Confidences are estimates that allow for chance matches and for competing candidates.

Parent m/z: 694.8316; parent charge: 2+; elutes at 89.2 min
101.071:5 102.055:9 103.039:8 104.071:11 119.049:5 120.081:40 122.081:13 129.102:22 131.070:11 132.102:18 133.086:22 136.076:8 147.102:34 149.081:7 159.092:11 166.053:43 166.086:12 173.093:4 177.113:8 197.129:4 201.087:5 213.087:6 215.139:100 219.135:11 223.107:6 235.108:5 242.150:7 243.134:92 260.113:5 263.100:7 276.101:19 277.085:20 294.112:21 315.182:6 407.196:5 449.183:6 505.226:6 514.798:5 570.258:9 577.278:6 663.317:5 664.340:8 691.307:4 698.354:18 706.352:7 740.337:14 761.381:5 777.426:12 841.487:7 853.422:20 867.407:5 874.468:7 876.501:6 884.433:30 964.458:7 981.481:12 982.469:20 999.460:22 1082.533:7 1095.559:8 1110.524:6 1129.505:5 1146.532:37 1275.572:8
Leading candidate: IEFDWKYIQM[+15.9949]
Match probability: 99%
Chemical formula: C66H93N13O18S
Calculated monoisotopic mass: 1387.6482 Da
Backbone bonds with an ion: 9 of 9
Protein: BOS complex subunit TMEM147 (TMEM147, Q9BVK8)
Location: 126-135
Organism: Homo sapiens
Order not fixed by the main ion series: none
Matched peaks: y1 (166.053), y2 (294.112), y3 (407.196), y4 (570.258), y5 (698.354), y6 (884.433), y7 (999.460), y8 (1146.532), y9 (1275.572), b2 (243.134), b4 (505.226), b5 (691.307), b7 (982.469), b8 (1095.559), y2-H2O (276.101), y2-NH3 (277.085), y6-NH3 (867.407), y8-CH4SO (1082.533), y8-NH3 (1129.505), b7-H2O (964.458), a2 (215.139), a5 (663.317), int(FD-CO) (235.108), int(IQ) (242.150), int(FD) (263.100), int(WK) (315.182), int(FDW) (449.183), int(FDWK) (577.278), imm(Q) (101.071), imm(E) (102.055), imm(F) (120.081), imm(Y) (136.076), imm(W) (159.092)

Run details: The origin of the sample is Homo sapiens. Experimental condition: strain: HMy2.C1R transfected with HLA-B*40:02; material: B lymphoblastoid cells; extract: HLA class I-bound peptides (W6/32 immunoaffinity, acid elution). The spectra come from peptides that were not subjected to protease digestion. Acquired on Q Exactive with HCD.